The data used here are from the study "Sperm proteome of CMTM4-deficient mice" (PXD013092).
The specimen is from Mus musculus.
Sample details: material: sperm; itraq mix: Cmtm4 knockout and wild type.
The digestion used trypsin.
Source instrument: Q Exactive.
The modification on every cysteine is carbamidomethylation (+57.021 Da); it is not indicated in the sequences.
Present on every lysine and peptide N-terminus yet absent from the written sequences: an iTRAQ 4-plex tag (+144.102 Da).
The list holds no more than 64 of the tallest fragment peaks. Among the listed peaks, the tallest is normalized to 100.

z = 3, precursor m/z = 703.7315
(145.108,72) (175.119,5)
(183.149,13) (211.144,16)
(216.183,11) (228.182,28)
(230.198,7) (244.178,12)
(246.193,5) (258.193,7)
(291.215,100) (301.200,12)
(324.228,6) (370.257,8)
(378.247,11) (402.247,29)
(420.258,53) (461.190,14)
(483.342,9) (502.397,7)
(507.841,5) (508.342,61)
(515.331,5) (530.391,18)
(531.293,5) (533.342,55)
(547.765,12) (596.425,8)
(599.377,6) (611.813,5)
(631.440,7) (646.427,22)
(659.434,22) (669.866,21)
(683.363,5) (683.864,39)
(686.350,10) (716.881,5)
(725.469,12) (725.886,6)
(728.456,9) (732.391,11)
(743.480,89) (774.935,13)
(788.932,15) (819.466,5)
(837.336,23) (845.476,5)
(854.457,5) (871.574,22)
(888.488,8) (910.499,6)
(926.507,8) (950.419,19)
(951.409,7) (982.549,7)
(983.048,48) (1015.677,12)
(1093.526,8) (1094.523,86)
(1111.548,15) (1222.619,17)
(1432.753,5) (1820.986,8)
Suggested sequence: LKECCDKPLLEK (prob. 99%)
Mods: only the fixed ones
Formula: C81[13C]12H161N21[15N]4O25S2
Mass error: -4.5 ppm
Explained intensity: 69%
Bond coverage: 10 of 11
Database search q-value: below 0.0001
Source protein: Albumin (ALB, P02769)
Protein's organism: Bos taurus
Fragment assignments:
291.215 → y1
743.480 → y5
1094.523 → b6
145.108 → whole tag
508.342 → y6++
533.342 → y3
420.258 → y2
683.864 → b7++
402.247 → y2-H2O
659.434 → b3
646.427 → y4
530.391 → b2
211.144 → internal PL
788.932 → b9++
183.149 → internal PL-CO
547.765 → b6++
1015.677 → y6
725.469 → y5-H2O
732.391 → b8++
483.342 → internal KPL
370.257 → internal KP
596.425 → internal KPLL
926.507 → y11++
502.397 → a2
230.198 → a1
631.440 → a3
258.193 → b1
324.228 → internal PLL
725.886 → y9++
845.476 → b10++
716.881 → y9-H2O++
1432.753 → y9-H2O
515.331 → y3-H2O
819.466 → b4